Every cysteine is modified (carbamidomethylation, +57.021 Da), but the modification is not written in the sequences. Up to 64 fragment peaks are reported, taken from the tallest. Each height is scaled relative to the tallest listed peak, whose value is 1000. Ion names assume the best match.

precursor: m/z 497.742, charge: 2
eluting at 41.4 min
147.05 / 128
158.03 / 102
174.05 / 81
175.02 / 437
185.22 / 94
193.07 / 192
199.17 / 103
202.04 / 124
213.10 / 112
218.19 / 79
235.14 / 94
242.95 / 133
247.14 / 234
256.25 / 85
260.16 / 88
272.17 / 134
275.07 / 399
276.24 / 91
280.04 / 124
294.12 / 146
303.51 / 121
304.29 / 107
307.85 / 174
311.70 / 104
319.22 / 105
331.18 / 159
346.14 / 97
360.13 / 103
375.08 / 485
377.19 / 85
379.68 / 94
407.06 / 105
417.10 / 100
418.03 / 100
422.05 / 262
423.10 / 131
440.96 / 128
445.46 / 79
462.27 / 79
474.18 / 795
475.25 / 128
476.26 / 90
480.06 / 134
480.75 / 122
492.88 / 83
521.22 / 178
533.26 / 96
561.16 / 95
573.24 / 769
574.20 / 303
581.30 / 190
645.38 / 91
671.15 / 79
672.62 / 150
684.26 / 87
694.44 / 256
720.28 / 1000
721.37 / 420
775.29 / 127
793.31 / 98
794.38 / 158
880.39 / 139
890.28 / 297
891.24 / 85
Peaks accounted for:
- y6, 720.28
- y4, 474.18
- y5, 573.24
- y3, 375.08
- y1, 175.02
- y6 M+1, 721.37
- b2, 275.07
- y5 M+1, 574.20
- b3, 422.05
- b4, 521.22
- y7, 880.39
- y4 M+1, 475.25
- y1-NH3, 158.03
Ranked matches: {"NCFVVAER": "confident, 99%"}
Mods: only the fixed ones
Elemental formula: C42H67N13O13S
Explained intensity: 47%
Cleavages seen: 6 of 7
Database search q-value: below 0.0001
Protein match: Probable septum site-determining protein MinC (minC, D6GSJ6)
Precursor neutral mass: 993.469 Da
Order not shown by the fragments: A6-E7

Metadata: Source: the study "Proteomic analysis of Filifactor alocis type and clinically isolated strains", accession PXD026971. Sample organism: Filifactor alocis. Sample details: material: cells; medium: fastidious anaerobe agar; time: 3 days; extract: tryptic digest (PreOmics iST). Proteolysis was carried out with trypsin. Instrument and fragmentation method: Orbitrap Fusion, HCD. Fragment tolerance: 0.5 m/z.